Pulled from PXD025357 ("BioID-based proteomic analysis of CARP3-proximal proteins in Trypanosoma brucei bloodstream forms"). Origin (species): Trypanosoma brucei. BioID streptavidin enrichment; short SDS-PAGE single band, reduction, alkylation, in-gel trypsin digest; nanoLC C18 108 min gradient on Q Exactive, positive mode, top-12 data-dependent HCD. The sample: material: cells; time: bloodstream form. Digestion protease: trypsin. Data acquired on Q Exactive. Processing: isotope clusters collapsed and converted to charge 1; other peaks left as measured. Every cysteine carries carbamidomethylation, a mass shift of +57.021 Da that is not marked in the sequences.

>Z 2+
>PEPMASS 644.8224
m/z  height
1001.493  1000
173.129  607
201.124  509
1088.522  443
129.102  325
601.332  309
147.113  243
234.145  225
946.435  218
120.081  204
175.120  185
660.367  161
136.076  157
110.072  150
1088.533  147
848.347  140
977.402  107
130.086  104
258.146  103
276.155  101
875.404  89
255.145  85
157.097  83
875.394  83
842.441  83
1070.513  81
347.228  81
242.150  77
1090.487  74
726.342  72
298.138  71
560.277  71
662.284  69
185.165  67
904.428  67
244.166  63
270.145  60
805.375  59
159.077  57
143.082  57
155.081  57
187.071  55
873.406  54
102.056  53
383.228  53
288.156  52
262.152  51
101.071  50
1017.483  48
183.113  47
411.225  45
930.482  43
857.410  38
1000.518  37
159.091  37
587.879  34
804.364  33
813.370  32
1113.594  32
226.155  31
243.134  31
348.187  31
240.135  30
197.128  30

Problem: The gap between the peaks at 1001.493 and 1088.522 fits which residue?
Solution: Taking the difference yields 87.029, in agreement with serine (S), residue mass 87.032.

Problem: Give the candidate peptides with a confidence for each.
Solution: SLSPEDIRDEK
How sure: 0.99

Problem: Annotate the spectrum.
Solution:
147.113  y1
276.155  y2
660.367  y5
1001.493  y8
1088.522  y9
201.124  b2
288.156  b3
129.102  y1-H2O
130.086  y1-NH3
258.146  y2-H2O
1070.513  y9-H2O
183.113  b2-H2O
270.145  b3-H2O
173.129  a2
726.342  PEDIRD internal
102.056  immonium E